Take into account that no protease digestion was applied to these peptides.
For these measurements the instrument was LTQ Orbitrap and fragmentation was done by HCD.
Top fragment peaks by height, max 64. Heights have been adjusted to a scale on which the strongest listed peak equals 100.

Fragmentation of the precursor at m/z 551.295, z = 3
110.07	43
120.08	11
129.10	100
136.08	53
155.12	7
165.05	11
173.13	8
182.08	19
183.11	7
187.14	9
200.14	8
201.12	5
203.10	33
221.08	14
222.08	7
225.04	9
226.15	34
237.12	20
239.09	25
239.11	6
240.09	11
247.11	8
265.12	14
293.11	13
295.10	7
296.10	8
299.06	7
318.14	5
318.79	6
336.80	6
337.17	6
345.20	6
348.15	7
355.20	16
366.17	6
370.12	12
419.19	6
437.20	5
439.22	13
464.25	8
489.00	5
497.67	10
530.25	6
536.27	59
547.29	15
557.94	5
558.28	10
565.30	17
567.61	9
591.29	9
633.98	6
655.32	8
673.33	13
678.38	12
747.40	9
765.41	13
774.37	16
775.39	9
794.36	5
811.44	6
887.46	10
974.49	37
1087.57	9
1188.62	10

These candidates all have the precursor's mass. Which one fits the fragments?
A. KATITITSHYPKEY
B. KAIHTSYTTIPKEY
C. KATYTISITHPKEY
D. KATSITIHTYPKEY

KATYTISITHPKEY, listed as C. Matching the b and y ions to the spectrum gives 4 for A, 4 for B, 15 for C and 4 for D.

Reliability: 0.99
Explained peaks:
110.07 → imm(H)
136.08 → imm(Y)
173.13 → int. IS-CO
182.08 → y1
183.11 → b2-NH3
200.14 → b2
201.12 → int. IS
226.15 → int. PK
237.12 → int. TY-CO
239.11 → int. TH
247.11 → int. TY-H2O
265.12 → int. TY
293.11 → y2-H2O
337.17 → y5++
348.15 → int. TYT-H2O
355.20 → int. PKE
366.17 → int. TYT
437.20 → int. ATYT
439.22 → y3
464.25 → b4
536.27 → y4
547.29 → b5-H2O
565.30 → b5
655.32 → y5-H2O
673.33 → y5
678.38 → b6
747.40 → b7-H2O
765.41 → b7
774.37 → y6
887.46 → y7
974.49 → y8
1087.57 → y9
1188.62 → y10